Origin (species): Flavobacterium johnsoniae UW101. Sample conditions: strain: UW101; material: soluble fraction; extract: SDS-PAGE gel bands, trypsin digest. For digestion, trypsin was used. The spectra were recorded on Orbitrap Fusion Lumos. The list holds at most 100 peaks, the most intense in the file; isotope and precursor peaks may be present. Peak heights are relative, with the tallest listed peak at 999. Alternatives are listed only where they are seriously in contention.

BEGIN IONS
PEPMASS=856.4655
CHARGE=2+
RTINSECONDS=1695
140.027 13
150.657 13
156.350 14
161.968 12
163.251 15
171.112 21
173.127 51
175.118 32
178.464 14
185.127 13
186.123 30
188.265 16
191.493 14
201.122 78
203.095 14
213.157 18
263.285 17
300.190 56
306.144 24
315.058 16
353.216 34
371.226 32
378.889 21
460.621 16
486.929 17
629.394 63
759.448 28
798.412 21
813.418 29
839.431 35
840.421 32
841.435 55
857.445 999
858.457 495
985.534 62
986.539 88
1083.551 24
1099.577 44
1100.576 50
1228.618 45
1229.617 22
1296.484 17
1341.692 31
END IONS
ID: SLVALENPETNKIQR - confident
Modifications: none | Elemental formula: C73H126N22O25 | Theoretical neutral mass: 1710.9264 Da | Mass error: -5.8 ppm | Intensity explained: 23% | Bonds covered: 8 of 14 | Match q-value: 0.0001 | Organism: Flavobacterium johnsoniae
Peak identities: 201.122 b2, 985.534 y8, 300.190 b3, 173.127 a2, 1100.576 y9 isotope, 1228.618 y10, 1099.577 y9, 353.216 b4-H2O, 371.226 b4, 175.118 y1, 1341.692 y11, 759.448 y6, 1229.617 y10 isotope, 171.112 internal VA, 213.157 internal LV, 185.127 internal AL